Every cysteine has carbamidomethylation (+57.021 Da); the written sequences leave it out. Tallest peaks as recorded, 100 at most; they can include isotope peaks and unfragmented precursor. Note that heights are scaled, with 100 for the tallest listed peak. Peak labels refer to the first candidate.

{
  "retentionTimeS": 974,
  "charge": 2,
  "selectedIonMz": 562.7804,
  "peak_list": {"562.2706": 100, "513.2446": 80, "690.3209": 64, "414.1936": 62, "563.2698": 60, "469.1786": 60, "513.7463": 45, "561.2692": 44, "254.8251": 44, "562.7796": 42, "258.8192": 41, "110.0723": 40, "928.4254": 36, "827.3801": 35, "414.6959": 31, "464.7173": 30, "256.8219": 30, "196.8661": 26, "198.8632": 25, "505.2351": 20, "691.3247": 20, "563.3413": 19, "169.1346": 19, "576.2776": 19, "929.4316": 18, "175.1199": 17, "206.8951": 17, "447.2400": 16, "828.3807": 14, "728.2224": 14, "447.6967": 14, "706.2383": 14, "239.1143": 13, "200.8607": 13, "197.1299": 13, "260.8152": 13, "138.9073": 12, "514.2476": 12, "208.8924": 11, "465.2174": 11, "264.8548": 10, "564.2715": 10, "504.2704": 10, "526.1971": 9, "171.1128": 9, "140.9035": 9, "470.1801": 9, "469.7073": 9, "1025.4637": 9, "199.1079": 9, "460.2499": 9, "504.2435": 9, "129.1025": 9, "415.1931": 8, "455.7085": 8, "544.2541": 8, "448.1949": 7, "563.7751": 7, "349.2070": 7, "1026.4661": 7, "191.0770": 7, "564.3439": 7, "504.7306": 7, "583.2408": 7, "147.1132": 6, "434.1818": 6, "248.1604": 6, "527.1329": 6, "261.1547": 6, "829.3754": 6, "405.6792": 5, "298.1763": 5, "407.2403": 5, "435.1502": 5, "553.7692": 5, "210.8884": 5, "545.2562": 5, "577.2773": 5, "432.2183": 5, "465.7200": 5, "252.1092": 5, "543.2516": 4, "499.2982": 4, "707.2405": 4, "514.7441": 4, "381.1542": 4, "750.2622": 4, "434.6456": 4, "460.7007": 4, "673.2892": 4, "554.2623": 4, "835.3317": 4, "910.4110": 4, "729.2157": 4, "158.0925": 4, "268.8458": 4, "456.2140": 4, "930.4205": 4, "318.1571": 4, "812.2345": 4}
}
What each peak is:
m/z 110.0723: imm. H
m/z 158.0925: y1-NH3
m/z 169.1346: a2
m/z 171.1128: internal PT-CO
m/z 175.1199: y1
m/z 197.1299: b2
m/z 199.1079: internal PT
m/z 239.1143: internal TH
m/z 252.1092: internal HN
m/z 298.1763: b3
m/z 381.1542: internal HNE
m/z 405.6792: y7-NH3^2
m/z 414.1936: y7^2
m/z 414.6959: y7^2 iso1
m/z 447.2400: y4
m/z 455.7085: y8-H2O^2
m/z 456.2140: y8-H2O^2 iso1
m/z 464.7173: y8^2
m/z 465.2174: y8^2 iso1
m/z 465.7200: y8^2 iso2
m/z 504.2435: y9-H2O^2
m/z 504.7306: y9-NH3^2
m/z 513.2446: y9^2
m/z 513.7463: y9^2 iso1
m/z 514.2476: y9^2 iso2
m/z 553.7692: precursor-H2O^2
m/z 554.2623: precursor-NH3^2
m/z 562.7796: precursor^2
m/z 576.2776: y5
m/z 577.2773: y5 iso1
m/z 673.2892: y6-NH3
m/z 690.3209: y6
m/z 691.3247: y6 iso1
m/z 827.3801: y7
m/z 828.3807: y7 iso1
m/z 910.4110: y8-H2O
m/z 928.4254: y8
m/z 929.4316: y8 iso1
Peptide candidates:
- VPTHNESGQR	99%
PTMs: none; Calculated mass: 1123.5370 Da; Explained intensity: 46%; Backbone bonds with an ion: 7 of 9; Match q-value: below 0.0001; Taxon: Candida albicans; Neutral mass: 1123.546 Da; Order taken from the database: S7-Q9

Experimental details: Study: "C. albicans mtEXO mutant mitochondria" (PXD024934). Sample origin: Candida albicans. Digestion: trypsin. Spectra were acquired by HCD fragmentation; the instrument was LTQ Orbitrap Elite.